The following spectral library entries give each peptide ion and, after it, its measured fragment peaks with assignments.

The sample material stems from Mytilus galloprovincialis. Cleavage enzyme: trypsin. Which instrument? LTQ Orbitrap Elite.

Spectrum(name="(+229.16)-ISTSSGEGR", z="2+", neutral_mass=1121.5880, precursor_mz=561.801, data={102.055: (5, "imm E"), 110.071: 9, 112.087: (5, "imm R-NH3"), 136.076: 6, 158.092: (13, "y(1)-NH3"), 175.119: (24, "y(1)"), 187.071: 5, 215.114: (6, "y(2)-NH3"), 230.170: (60, "intact tag"), 232.141: (21, "y(2)"), 253.242: 62, 257.256: 73, 259.274: 86, 315.260: (12, "a(1)"), 343.254: (7, "b(1)"), 358.229: 6, 376.275: 12, 430.287: (7, "b(2)"), 472.272: 14, 473.291: 8, 531.336: (7, "b(3)"), 585.318: 6, 592.268: (6, "y(6)"), 618.364: (5, "b(4)"), 705.398: (6, "b(5)"), 762.418: (10, "b(6)"), 778.356: 5, 780.349: (36, "y(8)"), 801.927: 6, 863.467: (11, "a(7)"), 891.456: (7, "b(7)"), 893.427: 8, 921.446: 6, 948.450: 9, 964.469: 25, 965.475: 100, 967.482: 22, 969.474: 7, 1053.798: 5, 1123.674: 27})
Confidence: near certain

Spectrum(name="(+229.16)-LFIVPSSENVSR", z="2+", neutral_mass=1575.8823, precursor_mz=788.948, data={110.071: 8, 120.081: (17, "imm F"), 158.093: (5, "y(1)-NH3"), 173.128: 10, 175.119: (15, "y(1)"), 188.159: 8, 230.170: (86, "intact tag"), 251.248: 75, 257.255: 65, 261.268: 62, 315.260: (29, "a(1)"), 343.254: (44, "b(1)"), 401.168: (6, "int PSSE"), 458.237: (6, "y(4)-NH3"), 462.330: (7, "a(2)"), 475.262: (11, "y(4)"), 490.323: (54, "b(2)"), 575.412: (14, "a(3)"), 586.285: 6, 603.407: (56, "b(3)"), 604.309: (5, "y(5)"), 614.278: (14, "int PSSENV"), 674.483: (6, "a(4)"), 691.339: (5, "y(6)"), 702.474: (49, "b(4)"), 841.374: 5, 858.397: (13, "y(8)-NH3"), 875.422: (57, "y(8)"), 957.455: (6, "y(9)-NH3"), 974.491: (38, "y(9)"), 1087.573: (31, "y(10)"), 1102.634: (6, "b(8)"), 1216.666: 6, 1234.643: (59, "y(11)"), 1347.729: 25, 1401.740: 15, 1404.739: 8, 1418.771: 25, 1419.764: 100, 1421.775: 37})
Confidence: near certain

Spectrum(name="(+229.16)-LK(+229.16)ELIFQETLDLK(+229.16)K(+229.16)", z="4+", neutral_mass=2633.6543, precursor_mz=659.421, data={110.071: 5, 120.081: (12, "imm F"), 132.142: 5, 230.170: (51, "intact tag"), 253.242: 81, 255.249: 8, 257.255: 80, 261.269: 100, 315.259: (8, "a(1)"), 343.254: (17, "b(1)"), 376.276: (21, "y(1)"), 456.338: 8, 471.823: (7, "b(4)++"), 489.360: 6, 528.365: (8, "b(5)++"), 689.491: 5, 716.420: 10, 731.487: 5, 733.532: (6, "y(2)"), 749.615: 5, 786.515: 6, 829.496: 6, 829.567: 11, 862.525: 8, 942.629: (6, "b(4)"), 961.646: (6, "y(4)"), 975.611: 7, 1027.712: 5, 1055.722: (9, "b(5)"), 1088.685: 5, 1147.683: 7, 1159.726: 25, 1162.735: 26, 1175.762: 8, 1202.779: (10, "b(6)"), 1275.737: 6, 1304.792: 6, 1317.855: 44, 1459.881: (7, "b(8)"), 1579.945: (8, "y(9)")})
Confidence: near certain